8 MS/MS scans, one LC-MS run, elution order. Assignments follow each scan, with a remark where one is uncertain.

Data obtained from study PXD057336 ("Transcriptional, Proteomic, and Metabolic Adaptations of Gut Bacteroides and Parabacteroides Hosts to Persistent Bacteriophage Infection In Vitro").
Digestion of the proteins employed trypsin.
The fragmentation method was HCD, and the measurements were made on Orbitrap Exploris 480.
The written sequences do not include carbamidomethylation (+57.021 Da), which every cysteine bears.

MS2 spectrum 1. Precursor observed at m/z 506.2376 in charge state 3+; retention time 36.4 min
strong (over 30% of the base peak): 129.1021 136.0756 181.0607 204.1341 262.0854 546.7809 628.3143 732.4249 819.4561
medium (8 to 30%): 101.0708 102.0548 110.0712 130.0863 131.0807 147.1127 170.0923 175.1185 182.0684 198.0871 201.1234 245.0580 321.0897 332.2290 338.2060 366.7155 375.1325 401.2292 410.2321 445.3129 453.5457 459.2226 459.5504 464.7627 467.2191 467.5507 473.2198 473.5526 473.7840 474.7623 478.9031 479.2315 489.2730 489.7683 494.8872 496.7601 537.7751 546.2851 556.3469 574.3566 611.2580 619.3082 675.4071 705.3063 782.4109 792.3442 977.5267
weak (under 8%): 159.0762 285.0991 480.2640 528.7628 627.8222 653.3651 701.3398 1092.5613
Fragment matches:
147.1127: y1 +K
204.1341: y2 +G
332.2290: y3 +K
445.3129: y4 +L
574.3566: y5 +E
675.4071: y6 +T
338.2060: y6^2
732.4249: y7 +G
366.7155: y7^2
819.4561: y8 +S
410.2321: y8^2
977.5267: y10 +GT
1092.5613: y11 +N(+0.98)
546.7809: y11^2
628.3143: y12^2 +Y
262.0854: b2 +NM(+15.99)
129.1021: y1-H2O
130.0863: y1-NH3
556.3469: y5-H2O
401.2292: y8-H2O^2
480.2640: y10-H2O^2
537.7751: y11-H2O^2
619.3082: y12-H2O^2
198.0871: b2-CH4SO
245.0580: b2-NH3
131.0807: int GT-CO
159.0762: int GT
102.0548: Imm-E
136.0756: Imm-Y
Top hit: NM(+15.99)YN(+0.98)GTSGTELKGK
Estimated probability: 95%
Elemental formula: C62H101N17O25S
Calculated monoisotopic mass: 1515.6875 Da
Explained intensity: 59%
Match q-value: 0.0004
Order taken from the database: N1-M2, G5-T6

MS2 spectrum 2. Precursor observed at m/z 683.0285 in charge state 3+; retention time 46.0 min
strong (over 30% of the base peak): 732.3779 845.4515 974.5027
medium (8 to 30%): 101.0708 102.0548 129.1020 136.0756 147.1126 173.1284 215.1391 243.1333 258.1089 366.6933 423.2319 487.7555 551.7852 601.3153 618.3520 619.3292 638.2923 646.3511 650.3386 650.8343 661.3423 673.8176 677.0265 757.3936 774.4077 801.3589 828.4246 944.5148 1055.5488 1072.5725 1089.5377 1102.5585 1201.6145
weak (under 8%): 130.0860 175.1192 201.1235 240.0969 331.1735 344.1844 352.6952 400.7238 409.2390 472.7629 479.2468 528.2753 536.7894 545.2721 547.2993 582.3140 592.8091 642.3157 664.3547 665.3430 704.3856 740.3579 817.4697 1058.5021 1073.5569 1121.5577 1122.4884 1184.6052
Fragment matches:
147.1126: y1 +K
646.3511: y5
774.4077: y6 +Q
944.5148: y8 +VA
472.7629: y8^2
1072.5725: y9 +Q
536.7894: y9^2
547.2993: b4
661.3423: b5 +N
331.1735: b5^2
732.3779: b6 +A
366.6933: b6^2
423.2319: b7^2 +L
974.5027: b8 +E
487.7555: b8^2
1102.5585: b9 +Q
551.7852: b9^2
601.3153: b10^2 +V
129.1020: y1-H2O
130.0860: y1-NH3
1055.5488: y9-NH3
528.2753: y9-NH3^2
479.2468: b8-NH3^2
1184.6052: b10-NH3
592.8091: b10-NH3^2
704.3856: a6
215.1391: int LE-CO
240.0969: int EQ-H2O
243.1333: int LE
258.1089: int EQ
101.0708: Imm-Q
102.0548: Imm-E
136.0756: Imm-Y
Top hit: YRQVNALEQVAQEQNKK isolated at M+1
Estimated probability: 99%
Elemental formula: C87H144N28O29
Calculated monoisotopic mass: 2045.0654 Da
Explained intensity: 58%
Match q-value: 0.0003
Order taken from the database: Y1-V4, E13-K16

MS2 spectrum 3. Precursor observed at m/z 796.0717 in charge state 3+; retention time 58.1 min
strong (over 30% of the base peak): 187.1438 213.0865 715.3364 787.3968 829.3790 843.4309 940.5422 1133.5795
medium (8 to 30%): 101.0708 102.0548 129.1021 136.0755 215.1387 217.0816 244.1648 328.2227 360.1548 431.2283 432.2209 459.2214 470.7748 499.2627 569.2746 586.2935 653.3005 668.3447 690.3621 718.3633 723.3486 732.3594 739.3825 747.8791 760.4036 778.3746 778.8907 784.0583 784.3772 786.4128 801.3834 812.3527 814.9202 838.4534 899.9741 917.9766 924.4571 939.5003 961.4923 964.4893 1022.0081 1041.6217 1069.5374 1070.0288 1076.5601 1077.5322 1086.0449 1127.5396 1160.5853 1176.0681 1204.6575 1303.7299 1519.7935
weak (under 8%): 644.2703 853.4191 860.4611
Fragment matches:
786.4128: y13^2
814.9202: y14^2 +G
843.4309: y15^2 +G
899.9741: y16^2 +L
964.4893: y17^2 +E
1022.0081: y18^2 +D
1086.0449: y19^2 +Q
215.1387: b2 +TI
129.1021: y1-H2O
1077.5322: y19-NH3^2
1133.5795: y20-H2O^2
187.1438: a2
101.0708: Imm-Q
102.0548: Imm-E
Top hit: TIQDELGGGGQEQEIEELRRK isolated at M+1
Estimated probability: 90%
Elemental formula: C98H165N31O38
Calculated monoisotopic mass: 2384.1932 Da
Explained intensity: 25%
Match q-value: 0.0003
Order taken from the database: T1-I2, G9-K21

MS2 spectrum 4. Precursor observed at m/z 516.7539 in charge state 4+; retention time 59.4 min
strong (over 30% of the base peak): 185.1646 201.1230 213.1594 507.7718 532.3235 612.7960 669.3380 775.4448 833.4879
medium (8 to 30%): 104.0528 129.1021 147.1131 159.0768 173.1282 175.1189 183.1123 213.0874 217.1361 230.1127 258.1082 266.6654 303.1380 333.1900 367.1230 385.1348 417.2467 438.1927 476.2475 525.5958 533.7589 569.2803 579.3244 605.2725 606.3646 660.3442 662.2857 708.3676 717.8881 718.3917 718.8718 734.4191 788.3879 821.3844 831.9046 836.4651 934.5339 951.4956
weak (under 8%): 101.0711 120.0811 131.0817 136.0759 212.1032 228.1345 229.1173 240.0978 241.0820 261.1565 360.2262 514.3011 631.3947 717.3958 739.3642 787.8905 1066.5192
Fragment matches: none made
Top hit: no peptide assigned

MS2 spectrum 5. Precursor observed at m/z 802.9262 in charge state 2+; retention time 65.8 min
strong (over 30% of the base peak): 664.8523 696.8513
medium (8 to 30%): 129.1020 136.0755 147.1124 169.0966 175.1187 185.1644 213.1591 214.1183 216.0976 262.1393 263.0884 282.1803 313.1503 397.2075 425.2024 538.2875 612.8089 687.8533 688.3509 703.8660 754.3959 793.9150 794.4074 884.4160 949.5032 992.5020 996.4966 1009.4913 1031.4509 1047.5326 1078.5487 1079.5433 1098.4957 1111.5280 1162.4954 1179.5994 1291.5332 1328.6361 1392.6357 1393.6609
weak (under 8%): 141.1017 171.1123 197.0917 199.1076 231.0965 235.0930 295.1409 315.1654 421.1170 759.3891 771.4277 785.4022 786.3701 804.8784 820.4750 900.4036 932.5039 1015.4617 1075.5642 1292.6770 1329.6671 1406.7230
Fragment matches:
175.1187: y1 +R
820.4750: y6
949.5032: y7 +E
1078.5487: y8 +E
1179.5994: y9 +T
1292.6770: y10 +L
1406.7230: y11 +N
703.8660: y11^2
754.3959: y12^2 +T
199.1076: b2 +PT
313.1503: b3 +N
295.1409: b3-H2O
171.1123: a2
793.9150: prec-H2O^2
794.4074: prec-NH3^2
1079.5433: y8 isotope
Top hit: PTNLTEEQKELFR
Estimated probability: 90%
Elemental formula: C70H113N19O24
Calculated monoisotopic mass: 1603.8206 Da
Explained intensity: 22%
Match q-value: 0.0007
Order taken from the database: Q8-F12

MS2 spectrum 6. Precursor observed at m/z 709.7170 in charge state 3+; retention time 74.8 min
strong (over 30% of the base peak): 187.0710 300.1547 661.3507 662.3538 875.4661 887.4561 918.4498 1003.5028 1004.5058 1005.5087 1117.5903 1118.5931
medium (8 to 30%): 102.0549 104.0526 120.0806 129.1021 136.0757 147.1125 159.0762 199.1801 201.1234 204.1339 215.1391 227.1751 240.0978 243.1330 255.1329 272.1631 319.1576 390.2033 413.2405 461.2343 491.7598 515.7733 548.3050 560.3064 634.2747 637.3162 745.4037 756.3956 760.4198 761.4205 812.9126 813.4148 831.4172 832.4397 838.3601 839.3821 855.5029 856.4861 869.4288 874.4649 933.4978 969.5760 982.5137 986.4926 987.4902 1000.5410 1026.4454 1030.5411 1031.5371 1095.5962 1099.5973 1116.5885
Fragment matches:
147.1125: y1 +K
831.4172: y8
918.4498: y9 +S
1031.5371: y10 +I
869.4288: b7
982.5137: b8 +I
491.7598: b8^2
1095.5962: b9 +L
548.3050: b9^2
129.1021: y1-H2O
201.1234: y2-NH3
813.4148: y8-H2O
102.0549: Imm-E
104.0526: Imm-M
Top hit: MENQRPLILISNDDGVIAK isolated at M+1
Estimated probability: 90%
Elemental formula: C91H156N26O30S
Calculated monoisotopic mass: 2125.1201 Da
Explained intensity: 17%
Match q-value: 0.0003
Protein: 5'-nucleotidase SurE (surE, A0A3E4KSM7)
Order taken from the database: M1-L7, N12-A18

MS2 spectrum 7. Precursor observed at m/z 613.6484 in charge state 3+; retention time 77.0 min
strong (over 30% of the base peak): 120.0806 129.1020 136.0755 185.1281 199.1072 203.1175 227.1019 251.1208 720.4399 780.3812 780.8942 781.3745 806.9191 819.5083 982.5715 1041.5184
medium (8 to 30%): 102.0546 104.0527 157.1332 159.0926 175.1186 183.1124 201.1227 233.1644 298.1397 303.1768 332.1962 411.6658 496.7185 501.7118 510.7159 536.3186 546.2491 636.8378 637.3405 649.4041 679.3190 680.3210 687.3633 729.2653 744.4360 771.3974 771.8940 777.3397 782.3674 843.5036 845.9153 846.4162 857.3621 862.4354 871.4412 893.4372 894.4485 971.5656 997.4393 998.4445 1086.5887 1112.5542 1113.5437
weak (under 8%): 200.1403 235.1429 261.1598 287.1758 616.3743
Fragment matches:
175.1186: y1 +R
536.3186: y4 +TFL
649.4041: y5 +L
720.4399: y6 +A
819.5083: y7 +V
982.5715: y8 +Y
771.3974: y13^2
806.9191: y14^2 +A
871.4412: y15^2 +E
227.1019: b2 +PE
298.1397: b3 +A
729.2653: b7
857.3621: b8 +K
510.7159: b9^2 +Y
862.4354: y15-H2O^2
501.7118: b9-H2O^2
199.1072: a2
102.0546: Imm-E
120.0806: Imm-F
136.0755: Imm-Y
771.8940: y13^2 isotope
Top hit: PEASDNDKYVALTFLR
Estimated probability: 99%
Elemental formula: C82H127N21O27
Calculated monoisotopic mass: 1837.9210 Da
Explained intensity: 41%
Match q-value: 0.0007
Order taken from the database: S4-D7, T13-L15

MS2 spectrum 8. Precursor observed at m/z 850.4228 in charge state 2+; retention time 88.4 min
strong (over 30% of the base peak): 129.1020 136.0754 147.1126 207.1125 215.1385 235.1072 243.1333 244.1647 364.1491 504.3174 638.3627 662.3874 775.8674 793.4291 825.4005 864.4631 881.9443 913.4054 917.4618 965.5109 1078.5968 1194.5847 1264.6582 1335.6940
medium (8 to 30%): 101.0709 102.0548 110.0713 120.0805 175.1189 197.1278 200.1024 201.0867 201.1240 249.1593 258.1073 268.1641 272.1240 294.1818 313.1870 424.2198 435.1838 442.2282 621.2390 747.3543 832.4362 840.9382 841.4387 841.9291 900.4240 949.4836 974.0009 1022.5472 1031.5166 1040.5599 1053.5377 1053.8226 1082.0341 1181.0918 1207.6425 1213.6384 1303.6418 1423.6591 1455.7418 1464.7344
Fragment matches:
147.1126: y1 +K
294.1818: y2 +F
504.3174: y4 +PL
662.3874: y6 +GT
793.4291: y7 +M
864.4631: y8 +A
965.5109: y9 +T
1078.5968: y10 +L
1207.6425: y11 +E
1264.6582: y12 +G
1335.6940: y13 +A
1464.7344: y14 +E
235.1072: b2 +YA
364.1491: b3 +E
435.1838: b4 +A
129.1020: y1-H2O
424.2198: y8-NH3^2
207.1125: a2
197.1278: int LT-H2O
201.0867: int AE
215.1385: int LT
243.1333: int EL
258.1073: int EAG
272.1240: int AEA
102.0548: Imm-E
120.0805: Imm-F
136.0754: Imm-Y
Top hit: YAEAGELTAMGTPLFK isolated at M+1
Estimated probability: 99%
Elemental formula: C77H119N17O24S
Calculated monoisotopic mass: 1697.8335 Da
Explained intensity: 57%
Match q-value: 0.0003
Order taken from the database: Y1-A2, G11-T12, P13-L14